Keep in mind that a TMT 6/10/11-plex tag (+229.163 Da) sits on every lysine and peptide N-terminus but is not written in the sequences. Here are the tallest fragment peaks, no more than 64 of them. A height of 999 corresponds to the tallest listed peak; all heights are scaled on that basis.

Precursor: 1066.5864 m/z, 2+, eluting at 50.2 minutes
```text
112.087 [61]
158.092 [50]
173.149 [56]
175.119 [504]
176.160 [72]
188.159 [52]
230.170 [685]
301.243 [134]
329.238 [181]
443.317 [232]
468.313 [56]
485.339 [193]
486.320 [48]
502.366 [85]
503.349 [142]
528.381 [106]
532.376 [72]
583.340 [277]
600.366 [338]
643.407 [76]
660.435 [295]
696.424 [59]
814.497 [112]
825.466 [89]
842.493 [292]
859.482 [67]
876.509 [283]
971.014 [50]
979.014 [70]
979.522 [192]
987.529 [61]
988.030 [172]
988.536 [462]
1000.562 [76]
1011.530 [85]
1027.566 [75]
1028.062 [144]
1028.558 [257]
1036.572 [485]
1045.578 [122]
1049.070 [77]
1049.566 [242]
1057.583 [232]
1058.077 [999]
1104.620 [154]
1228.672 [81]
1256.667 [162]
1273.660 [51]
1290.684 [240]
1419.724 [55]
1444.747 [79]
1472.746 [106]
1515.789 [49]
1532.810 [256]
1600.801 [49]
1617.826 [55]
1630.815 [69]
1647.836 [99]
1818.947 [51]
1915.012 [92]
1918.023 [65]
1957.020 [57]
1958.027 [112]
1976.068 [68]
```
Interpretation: VRDLEGEVESEQKR (very strong)
Elemental formula: C84[13C]8H156N24[15N]2O31
Monoisotopic mass: 2131.1639 Da
Bonds covered: 10 of 13
Order not fixed by the main ion series: G6-E7, V8-E9, S10-E11
Annotation: 175.119 [y_1 +R] | 532.376 [y_2 +K] | 660.435 [y_3 +Q] | 876.509 [y_5 +SE] | 1104.620 [y_7 +VE] | 1290.684 [y_9 +GE] | 1419.724 [y_10 +E] | 1532.810 [y_11 +L] | 1647.836 [y_12 +D] | 329.238 [b_1 +V] | 485.339 [b_2 +R] | 600.366 [b_3 +D] | 842.493 [b_5 +LE] | 1028.558 [b_7 +GE] | 1256.667 [b_9 +VE] | 1472.746 [b_11 +SE] | 1600.801 [b_12 +Q] | 158.092 [y_1-NH3] | 643.407 [y_3-NH3] | 859.482 [y_5-NH3] | 1273.660 [y_9-NH3] | 1515.789 [y_11-NH3] | 1630.815 [y_12-NH3] | 468.313 [b_2-NH3] | 583.340 [b_3-NH3] | 696.424 [b_4-NH3] | 825.466 [b_5-NH3] | 1011.530 [b_7-NH3] | 971.014 [b_13-NH3²⁺] | 301.243 [a_1] | 814.497 [a_5] | 1000.562 [a_7] | 1228.672 [a_9] | 1444.747 [a_11] | 1057.583 [parent-H2O²⁺] | 1058.077 [parent-NH3²⁺] | 486.320 [internal QK] | 112.087 [Imm-R-NH3] | 230.170 [cleaved tag]

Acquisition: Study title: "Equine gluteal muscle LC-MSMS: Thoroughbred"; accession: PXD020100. Species of origin: Equus caballus. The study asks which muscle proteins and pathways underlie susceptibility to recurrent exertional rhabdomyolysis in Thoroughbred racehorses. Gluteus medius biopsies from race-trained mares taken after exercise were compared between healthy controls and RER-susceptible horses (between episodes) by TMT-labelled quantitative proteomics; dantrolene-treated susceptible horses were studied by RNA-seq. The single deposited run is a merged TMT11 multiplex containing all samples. Protease: trypsin. Recorded on Q Exactive HF.